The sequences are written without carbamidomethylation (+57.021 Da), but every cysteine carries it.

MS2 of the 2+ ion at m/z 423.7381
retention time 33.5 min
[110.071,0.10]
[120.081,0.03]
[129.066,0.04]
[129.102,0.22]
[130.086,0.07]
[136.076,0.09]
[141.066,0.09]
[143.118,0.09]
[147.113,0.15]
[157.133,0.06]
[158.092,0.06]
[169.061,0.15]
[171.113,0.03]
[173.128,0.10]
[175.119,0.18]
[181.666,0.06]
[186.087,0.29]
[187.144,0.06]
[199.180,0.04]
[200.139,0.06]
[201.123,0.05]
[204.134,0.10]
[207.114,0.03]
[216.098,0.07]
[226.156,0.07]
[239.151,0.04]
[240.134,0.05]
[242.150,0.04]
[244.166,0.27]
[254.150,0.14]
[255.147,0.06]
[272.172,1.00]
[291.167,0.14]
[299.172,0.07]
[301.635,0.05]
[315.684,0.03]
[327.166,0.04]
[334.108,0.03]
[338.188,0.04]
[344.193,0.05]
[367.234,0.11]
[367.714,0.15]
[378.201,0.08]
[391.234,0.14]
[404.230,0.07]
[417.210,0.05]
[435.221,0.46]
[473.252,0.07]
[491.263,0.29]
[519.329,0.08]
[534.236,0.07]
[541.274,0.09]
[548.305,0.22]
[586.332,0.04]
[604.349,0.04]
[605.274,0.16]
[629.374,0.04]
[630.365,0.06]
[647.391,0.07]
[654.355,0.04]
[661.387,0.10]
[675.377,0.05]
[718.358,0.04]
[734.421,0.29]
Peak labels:
  129.102 y1-H2O
  130.086 y1-NH3
  147.113 y1
  158.092 a2
  169.061 b2-NH3
  186.087 b2
  204.134 y2
  291.167 y3
  299.172 b3
  378.201 y4
  417.210 y5-H2O
  435.221 y5
  548.305 y6
  661.387 y7
Candidate: ANLIGSSGK (0.99)
Mods: none
Calculated monoisotopic mass: 845.4607 Da
Matched intensity: 30%
Backbone bonds with an ion: 7 of 8
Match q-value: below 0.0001
From protein: Nitrate reductase alpha subunit (narG, P9WJQ3)
Location: 713-721
Measured neutral mass: 845.462 Da
Probable co-eluting peptide: GALAM[+15.9949]DPR, charge 2, m/z 423.71; its peaks: b2 129.066, y1 175.119, b3 242.150, y2 272.172, y4 534.236, y5 605.274, y6 718.358

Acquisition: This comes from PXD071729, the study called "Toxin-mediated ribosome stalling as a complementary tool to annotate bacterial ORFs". The sample originates from Mycobacterium tuberculosis H37Rv. Protease for the digest: trypsin. Which instrument? Orbitrap Eclipse.